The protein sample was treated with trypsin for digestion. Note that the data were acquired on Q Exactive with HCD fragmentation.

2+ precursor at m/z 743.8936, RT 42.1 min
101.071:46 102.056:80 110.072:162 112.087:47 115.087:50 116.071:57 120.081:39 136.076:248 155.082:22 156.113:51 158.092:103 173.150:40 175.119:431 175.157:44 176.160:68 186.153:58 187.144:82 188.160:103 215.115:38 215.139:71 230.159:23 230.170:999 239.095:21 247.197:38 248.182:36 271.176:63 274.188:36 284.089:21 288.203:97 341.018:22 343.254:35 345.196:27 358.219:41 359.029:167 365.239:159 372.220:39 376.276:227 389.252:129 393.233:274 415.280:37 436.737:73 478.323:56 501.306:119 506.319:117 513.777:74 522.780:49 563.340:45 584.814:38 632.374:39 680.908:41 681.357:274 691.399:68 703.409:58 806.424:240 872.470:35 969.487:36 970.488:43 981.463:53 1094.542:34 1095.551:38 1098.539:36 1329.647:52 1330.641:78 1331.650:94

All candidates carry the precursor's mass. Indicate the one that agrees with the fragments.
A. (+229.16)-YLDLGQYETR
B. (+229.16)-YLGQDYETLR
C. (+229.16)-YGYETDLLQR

(B)
Per candidate, the matched b and y ions number 5 for A, 13 for B and 3 for C.

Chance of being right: 0.99
Peaks accounted for: intact tag 230.170, y1 175.119, b1 393.233, y5 681.357, imm. Y 136.076, b5 806.424, a1 365.239, y3 389.252, b2 506.319, y1-NH3 158.092, y2 288.203, int TL-CO 187.144, imm. E 102.056, int TL 215.139, b4 691.399, y2-NH3 271.176, a2 478.323, y8 981.463, imm. R-NH3 112.087, imm. Q 101.071, b3 563.340, b6+i 970.488, y3-NH3 372.220, y9+i 1095.551, b6 969.487, b7 1098.539, y9 1094.542